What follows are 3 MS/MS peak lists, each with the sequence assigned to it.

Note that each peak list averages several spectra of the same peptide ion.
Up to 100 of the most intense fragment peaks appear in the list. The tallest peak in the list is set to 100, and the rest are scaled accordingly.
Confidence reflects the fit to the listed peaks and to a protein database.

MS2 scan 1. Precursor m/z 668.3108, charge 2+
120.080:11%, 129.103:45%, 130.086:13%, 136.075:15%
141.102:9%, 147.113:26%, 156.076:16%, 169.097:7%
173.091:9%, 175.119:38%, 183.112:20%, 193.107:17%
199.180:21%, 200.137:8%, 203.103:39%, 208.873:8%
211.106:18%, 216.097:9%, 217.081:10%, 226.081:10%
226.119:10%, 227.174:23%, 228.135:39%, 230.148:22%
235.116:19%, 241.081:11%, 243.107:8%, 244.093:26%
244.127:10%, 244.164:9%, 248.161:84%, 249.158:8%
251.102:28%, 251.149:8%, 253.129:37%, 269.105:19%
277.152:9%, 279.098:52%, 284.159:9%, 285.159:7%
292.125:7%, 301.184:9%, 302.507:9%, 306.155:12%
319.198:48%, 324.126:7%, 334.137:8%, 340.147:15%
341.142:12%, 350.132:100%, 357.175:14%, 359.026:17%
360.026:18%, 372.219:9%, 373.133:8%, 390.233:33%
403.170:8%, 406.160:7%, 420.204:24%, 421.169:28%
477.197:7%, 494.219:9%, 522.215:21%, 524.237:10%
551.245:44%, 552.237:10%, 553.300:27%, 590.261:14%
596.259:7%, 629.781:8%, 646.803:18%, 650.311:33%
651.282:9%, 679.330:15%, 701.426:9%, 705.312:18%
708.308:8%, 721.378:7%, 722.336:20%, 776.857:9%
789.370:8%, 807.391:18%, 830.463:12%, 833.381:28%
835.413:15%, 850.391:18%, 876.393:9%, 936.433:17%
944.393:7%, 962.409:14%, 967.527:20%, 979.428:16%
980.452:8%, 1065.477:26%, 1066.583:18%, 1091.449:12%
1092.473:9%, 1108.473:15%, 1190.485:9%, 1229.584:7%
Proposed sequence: LNEEQK[Carbamyl]MNMR, 0.99
Identified fragments:
y_1: 175.119
y_2: 306.155
y_3: 420.204
y_4: 551.245
y_5: 722.336
y_6: 850.391
y_7: 979.428
y_8: 1108.473
b_2: 228.135
b_3: 357.175
y_3-NH3: 403.170
y_5-NH3: 705.312
y_6-NH3: 833.381
y_7-NH3: 962.409
y_8-NH3: 1091.449
b_2-NH3: 211.106
b_3-NH3: 340.147
b_5-H2O: 596.259
a_2: 200.137
int. NEE: 373.133

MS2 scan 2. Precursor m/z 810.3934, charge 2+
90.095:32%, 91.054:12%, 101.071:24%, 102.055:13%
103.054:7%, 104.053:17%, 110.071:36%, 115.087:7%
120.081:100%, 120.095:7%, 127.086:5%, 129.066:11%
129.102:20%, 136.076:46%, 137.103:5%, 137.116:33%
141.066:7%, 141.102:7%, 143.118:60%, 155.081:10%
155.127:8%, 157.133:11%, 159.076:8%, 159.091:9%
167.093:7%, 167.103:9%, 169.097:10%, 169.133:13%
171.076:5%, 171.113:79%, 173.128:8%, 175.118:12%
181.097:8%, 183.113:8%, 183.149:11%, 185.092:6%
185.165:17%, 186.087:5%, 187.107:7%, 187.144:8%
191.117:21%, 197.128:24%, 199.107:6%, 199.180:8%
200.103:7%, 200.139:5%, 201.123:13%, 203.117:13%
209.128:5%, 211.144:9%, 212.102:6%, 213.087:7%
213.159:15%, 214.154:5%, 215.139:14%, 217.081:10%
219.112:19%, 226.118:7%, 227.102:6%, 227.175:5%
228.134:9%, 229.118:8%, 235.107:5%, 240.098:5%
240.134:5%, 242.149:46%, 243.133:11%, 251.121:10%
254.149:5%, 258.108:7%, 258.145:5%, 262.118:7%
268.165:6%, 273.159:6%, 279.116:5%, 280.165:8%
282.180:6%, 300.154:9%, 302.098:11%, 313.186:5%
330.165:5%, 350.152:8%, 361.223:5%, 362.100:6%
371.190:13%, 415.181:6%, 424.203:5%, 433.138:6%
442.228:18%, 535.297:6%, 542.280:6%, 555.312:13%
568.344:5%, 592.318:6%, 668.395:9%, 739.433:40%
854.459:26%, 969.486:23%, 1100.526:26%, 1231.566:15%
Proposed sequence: AVAFMMDDALLAGER[Label:13C(6)15N(4)], 0.99
Identified fragments:
y_3: 371.190
y_4: 442.228
y_5: 555.312
y_6: 668.395
y_7: 739.433
y_8: 854.459
y_9: 969.486
y_10: 1100.526
y_11: 1231.566
b_2: 171.113
b_3: 242.149
a_2: 143.118
a_3: 214.154
int. AGE-H2O: 240.098
int. AGE: 258.108
int. DAL: 300.154
int. DDA: 302.098
int. AFM: 350.152
int. MDD: 362.100
int. DDAL: 415.181
int. MDDA: 433.138
imm E: 102.055
imm M: 104.053
imm F: 120.081

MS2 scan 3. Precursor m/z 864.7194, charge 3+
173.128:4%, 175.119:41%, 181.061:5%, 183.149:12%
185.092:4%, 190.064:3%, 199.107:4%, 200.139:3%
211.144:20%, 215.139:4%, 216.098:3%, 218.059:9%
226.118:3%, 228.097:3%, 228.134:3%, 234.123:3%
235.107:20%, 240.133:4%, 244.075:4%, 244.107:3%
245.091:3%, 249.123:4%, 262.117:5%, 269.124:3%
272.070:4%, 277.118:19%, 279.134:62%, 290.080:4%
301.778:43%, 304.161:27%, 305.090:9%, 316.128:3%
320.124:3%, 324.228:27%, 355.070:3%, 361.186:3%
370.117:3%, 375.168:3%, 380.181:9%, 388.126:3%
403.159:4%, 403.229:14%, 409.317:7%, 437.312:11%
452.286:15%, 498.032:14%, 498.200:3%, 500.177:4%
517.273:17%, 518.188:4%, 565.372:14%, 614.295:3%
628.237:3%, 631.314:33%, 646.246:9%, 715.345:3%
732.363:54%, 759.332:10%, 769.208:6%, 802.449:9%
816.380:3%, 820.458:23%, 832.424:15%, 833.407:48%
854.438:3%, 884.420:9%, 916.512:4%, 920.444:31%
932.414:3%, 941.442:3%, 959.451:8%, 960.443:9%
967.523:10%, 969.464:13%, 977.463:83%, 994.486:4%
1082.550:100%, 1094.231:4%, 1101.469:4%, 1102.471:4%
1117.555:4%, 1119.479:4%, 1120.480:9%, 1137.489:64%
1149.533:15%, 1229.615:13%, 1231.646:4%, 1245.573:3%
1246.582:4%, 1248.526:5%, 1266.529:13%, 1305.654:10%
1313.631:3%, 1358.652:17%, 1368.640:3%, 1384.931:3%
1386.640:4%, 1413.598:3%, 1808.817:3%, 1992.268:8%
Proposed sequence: IPLLQNGT[Phospho]FDFEC[Carbamidomethyl]GSTTNNVER, 0.99
Identified fragments:
y_1: 175.119
y_2: 304.161
y_3: 403.229
y_4: 517.273
y_5: 631.314
y_6: 732.363
y_7: 833.407
y_8: 920.444
y_9: 977.463
y_10: 1137.489
y_11: 1266.529
y_12: 1413.598
b_2: 211.144
b_3: 324.228
b_4: 437.312
b_5: 565.372
y_5-NH3: 614.295
y_7-NH3: 816.380
y_9-H2O: 959.451
y_9-NH3: 960.443
y_10-H2O: 1119.479
y_11-H2O: 1248.526
a_2: 183.149
a_4: 409.317
int. C[Carbamidomethyl]G-CO: 190.064
int. TN: 216.098
int. C[Carbamidomethyl]G: 218.059
int. FE-CO: 249.123
int. EC[Carbamidomethyl]-H2O: 272.070
int. FE: 277.118
int. EC[Carbamidomethyl]: 290.080
int. C[Carbamidomethyl]GS: 305.090
int. PLLQ: 452.286

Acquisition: The biological material was derived from Escherichia coli. Precursors were fragmented using HCD.